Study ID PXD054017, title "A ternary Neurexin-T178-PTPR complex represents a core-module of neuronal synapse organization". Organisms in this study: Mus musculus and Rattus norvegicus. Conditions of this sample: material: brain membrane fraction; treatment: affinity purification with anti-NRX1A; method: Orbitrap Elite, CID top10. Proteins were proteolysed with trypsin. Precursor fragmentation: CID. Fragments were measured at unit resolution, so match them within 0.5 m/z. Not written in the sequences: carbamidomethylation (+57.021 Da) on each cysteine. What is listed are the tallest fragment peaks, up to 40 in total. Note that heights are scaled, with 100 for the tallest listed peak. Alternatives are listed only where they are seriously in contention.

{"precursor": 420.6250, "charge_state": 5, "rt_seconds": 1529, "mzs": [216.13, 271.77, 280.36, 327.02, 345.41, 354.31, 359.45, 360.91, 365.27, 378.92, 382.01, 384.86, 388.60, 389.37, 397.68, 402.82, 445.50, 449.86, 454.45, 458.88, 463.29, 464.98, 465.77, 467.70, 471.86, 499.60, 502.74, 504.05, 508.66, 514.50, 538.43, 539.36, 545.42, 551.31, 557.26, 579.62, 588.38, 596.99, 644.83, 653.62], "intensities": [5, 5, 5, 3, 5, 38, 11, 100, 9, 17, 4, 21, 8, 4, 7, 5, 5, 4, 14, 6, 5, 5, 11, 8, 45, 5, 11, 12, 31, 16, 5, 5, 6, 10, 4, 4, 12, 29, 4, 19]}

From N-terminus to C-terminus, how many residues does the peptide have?
Length: 20 residues.

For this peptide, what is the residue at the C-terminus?
Lysine, i.e. K.

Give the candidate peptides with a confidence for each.
SKSQQQLHSPALSPAHSPAK
Estimated confidence: 99%

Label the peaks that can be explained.
354.31: y7++, 359.45: y11+++, 454.45: y9++, 471.86: y14+++, 514.50: y15+++, 538.43: y11++, 539.36: y5, 596.99: b11++, 653.62: b12++

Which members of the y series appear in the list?
y5, y7, y9, y11, y14 and y15.